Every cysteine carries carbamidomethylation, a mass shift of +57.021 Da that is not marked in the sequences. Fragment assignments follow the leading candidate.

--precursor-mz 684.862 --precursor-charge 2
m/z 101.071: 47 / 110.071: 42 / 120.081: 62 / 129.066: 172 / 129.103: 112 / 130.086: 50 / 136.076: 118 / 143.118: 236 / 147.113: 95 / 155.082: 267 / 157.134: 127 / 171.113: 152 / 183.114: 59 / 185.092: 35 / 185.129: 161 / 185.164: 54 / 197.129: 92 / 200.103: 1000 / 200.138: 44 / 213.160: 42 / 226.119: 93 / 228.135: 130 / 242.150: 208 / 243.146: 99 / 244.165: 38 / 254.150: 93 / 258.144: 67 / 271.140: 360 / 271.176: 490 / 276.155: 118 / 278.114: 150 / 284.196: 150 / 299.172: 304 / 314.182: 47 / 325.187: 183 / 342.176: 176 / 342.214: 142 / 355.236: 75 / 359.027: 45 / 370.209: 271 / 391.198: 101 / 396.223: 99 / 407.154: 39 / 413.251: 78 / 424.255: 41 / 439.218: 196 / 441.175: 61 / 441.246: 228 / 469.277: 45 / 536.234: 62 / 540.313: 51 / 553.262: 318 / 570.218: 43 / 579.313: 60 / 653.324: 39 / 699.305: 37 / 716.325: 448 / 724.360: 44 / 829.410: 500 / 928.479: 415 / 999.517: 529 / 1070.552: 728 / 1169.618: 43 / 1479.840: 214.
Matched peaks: {"a2": 101.07, "b2": 129.07, "y1-H2O": 129.10, "y1-NH3": 130.09, "Y immonium": 136.08, "AV-CO internal": 143.12, "y1": 147.11, "AV internal": 171.11, "VI-CO internal": 185.16, "b3": 200.10, "VI internal": 213.16, "GAV internal": 228.14, "AVA internal": 242.15, "y2-H2O": 258.14, "a4": 271.18, "y2": 276.16, "YN internal": 278.11, "AVI internal": 284.20, "b4": 299.17, "a5": 342.21, "AAVI internal": 355.24, "b5": 370.21, "IYN internal": 391.20, "NYE internal": 407.15, "a6": 413.25, "y3": 439.22, "YNY internal": 441.18, "b6": 441.25, "y4-NH3": 536.23, "b7": 540.31, "y4": 553.26, "YNYE internal": 570.22, "y5-NH3": 699.31, "y5": 716.33, "y6": 829.41, "y7": 928.48, "y8": 999.52, "y9": 1070.55, "y10": 1169.62}
Sequence: AGAVAAVIYNYEK
Reliability: 99%
Other possibilities: none in contention
Modifications: none | Chemical formula: C63H97N15O19 | Backbone bonds with an ion: 11 of 12 | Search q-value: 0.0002 | From protein: Peptide hydrolase (BJF96_g6525, A0A2J8EW69) | Taxon: Verticillium dahliae | Precursor neutral mass: 1367.709 Da | Stretches of unproven order: A1-G2

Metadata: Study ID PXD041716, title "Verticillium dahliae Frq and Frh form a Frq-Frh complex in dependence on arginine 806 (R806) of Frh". Sample from Verticillium dahliae JR2. Protease: trypsin. Spectrometer: Q Exactive HF. The software merged each recognised isotope cluster into one peak at charge 1.